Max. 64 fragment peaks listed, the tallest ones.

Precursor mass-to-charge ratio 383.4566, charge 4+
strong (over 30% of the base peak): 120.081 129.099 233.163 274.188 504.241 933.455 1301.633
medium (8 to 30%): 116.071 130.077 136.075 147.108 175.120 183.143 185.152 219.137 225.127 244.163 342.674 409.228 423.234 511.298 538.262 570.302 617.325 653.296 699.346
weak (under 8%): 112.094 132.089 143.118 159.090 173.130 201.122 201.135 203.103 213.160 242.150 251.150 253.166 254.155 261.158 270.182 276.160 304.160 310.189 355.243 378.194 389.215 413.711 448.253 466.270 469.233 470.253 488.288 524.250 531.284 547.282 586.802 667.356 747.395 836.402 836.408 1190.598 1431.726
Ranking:
1) VLQEKPHEFFTR (almost certain)
Modifications: none; Chemical formula: C71H107N19O19; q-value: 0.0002; Order not shown by the fragments: F10-T11
Marked peaks:
- 175.120: y1
- 423.234: y3
- 570.302: y4
- 699.346: y5
- 836.408: y6
- 933.455: y7
- 531.284: y8++
- 1190.598: y9
- 1431.726: y11
- 213.160: b2
- 470.253: b4
- 586.802: y9-H2O++
- 1301.633: y10-NH3
- 120.081: imm(F)

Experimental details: The proteins underwent trypsin digestion.